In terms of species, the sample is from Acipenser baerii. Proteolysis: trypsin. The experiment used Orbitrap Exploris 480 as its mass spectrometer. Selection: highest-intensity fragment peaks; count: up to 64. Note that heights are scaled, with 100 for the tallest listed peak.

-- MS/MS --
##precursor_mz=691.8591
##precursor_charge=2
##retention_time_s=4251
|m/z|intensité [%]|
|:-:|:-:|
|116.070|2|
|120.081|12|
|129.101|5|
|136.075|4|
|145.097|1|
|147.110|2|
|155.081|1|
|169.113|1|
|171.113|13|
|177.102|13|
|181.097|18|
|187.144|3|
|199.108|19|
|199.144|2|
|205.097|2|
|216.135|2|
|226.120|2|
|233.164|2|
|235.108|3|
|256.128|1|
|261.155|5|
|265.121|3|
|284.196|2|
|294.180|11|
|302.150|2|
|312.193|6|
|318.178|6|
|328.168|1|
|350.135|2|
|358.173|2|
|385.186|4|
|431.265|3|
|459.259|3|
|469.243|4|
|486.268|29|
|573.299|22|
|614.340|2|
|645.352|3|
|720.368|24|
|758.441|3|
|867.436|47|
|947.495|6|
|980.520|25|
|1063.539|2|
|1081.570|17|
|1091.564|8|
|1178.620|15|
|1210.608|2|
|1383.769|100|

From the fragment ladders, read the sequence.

From precursor m/z 691.8591 and charge 2+, the neutral mass comes to 1381.704 Da.

y ladder from the C-terminus, baseline water + proton = 19.018:
y1 147.110: +128.092 = K
y2 261.155: +114.045 = N
y3 318.178: +57.023 = G
y5 486.268: +168.090 = maybe A + P; order not shown
y6 573.299: +87.031 = S
y7 720.368: +147.069 = F
y8 867.436: +147.068 = F
y9 980.520: +113.084 = L/I
y10 1081.570: +101.050 = T
y11 1178.620: +97.050 = P
MH+ - last y ion: 204.09 = maybe F + G; order not shown

b ions, from the N-terminus, starting at a proton (1.007):
b2 205.097: +204.090 = maybe F + G; order not shown
b3 302.150: +97.053 = P

The steps fix [204.090]PTLFFS[168.090]GNK, where a mass stands for residues that they leave open. I and L are not distinguished.

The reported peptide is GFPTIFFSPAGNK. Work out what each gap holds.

GF accounts for the 204.090 gap (calc. 204.090).
PA accounts for the 168.090 gap (calc. 168.090).
The peptide's calculated mass is 1381.703 Da.

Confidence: 99%
Peak assignments: 147.110 y1 +K, 261.155 y2 +N, 318.178 y3 +G, 486.268 y5 +PA, 573.299 y6 +S, 720.368 y7 +F, 867.436 y8 +F, 980.520 y9 +I, 1081.570 y10 +T, 1178.620 y11 +P, 205.097 b2 +GF, 302.150 b3 +P, 129.101 y1-H2O, 469.243 y5-NH3, 385.186 b4-H2O, 177.102 a2, 171.113 PT-CO internal, 181.097 PT-H2O internal, 199.108 PT internal, 226.120 PAG internal, 235.108 FS internal, 256.128 SPA internal, 294.180 PTI-H2O internal, 312.193 PTI internal, 459.259 FPTI internal, 120.081 F immonium